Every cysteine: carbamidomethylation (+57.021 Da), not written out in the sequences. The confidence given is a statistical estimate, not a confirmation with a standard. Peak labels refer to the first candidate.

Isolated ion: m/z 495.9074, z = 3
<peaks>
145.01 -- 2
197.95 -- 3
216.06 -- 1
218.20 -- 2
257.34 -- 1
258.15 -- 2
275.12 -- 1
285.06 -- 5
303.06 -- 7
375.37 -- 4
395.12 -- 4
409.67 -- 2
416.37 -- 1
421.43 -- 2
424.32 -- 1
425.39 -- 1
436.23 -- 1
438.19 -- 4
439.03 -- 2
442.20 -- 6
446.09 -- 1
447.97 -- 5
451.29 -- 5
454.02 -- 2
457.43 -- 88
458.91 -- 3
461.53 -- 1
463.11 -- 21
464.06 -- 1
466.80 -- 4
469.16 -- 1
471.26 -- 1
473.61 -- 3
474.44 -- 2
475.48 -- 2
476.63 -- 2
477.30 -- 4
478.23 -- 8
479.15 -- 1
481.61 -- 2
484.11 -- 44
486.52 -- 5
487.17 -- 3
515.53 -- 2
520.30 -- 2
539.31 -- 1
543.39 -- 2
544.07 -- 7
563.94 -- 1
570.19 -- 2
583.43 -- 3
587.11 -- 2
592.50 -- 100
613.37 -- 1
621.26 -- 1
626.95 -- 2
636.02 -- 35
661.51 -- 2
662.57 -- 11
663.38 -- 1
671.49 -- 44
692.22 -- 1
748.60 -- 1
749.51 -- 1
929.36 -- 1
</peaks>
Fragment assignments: y4 at 438.19; y7++ at 375.37; y8++ at 458.91; y10++ at 544.07; y11++ at 592.50; y12++ at 636.02; y13++ at 671.49; y13+++ at 447.97; b4 at 303.06; b6 at 457.43; y11-H2O++ at 583.43; y12-H3PO4++ at 587.11; y13-H2O++ at 662.57; b3-H2O at 197.95; b4-H2O at 285.06; precursor-H3PO4+++ at 463.11
Candidate: GSASPGLS[Phospho]PLTPGHK
How sure: 99%
Mods: phosphorylation on S8
Intensity explained: 70%
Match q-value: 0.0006
Organism: Mus musculus
Order not fixed by the main ion series: G1-S2, P9-T11, P12-K15

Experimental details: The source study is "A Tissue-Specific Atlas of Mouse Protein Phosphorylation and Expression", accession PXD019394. Origin (species): Mus musculus. Conditions of this sample: run type: fraction series; material: testis; extract: phosphopeptides, SCX-IMAC enrichment; fraction: 9. The sample was digested using trypsin. MS instrument: LTQ Orbitrap | fragmentation: CID. Low-resolution MS/MS; allow 0.5 m/z on fragment masses.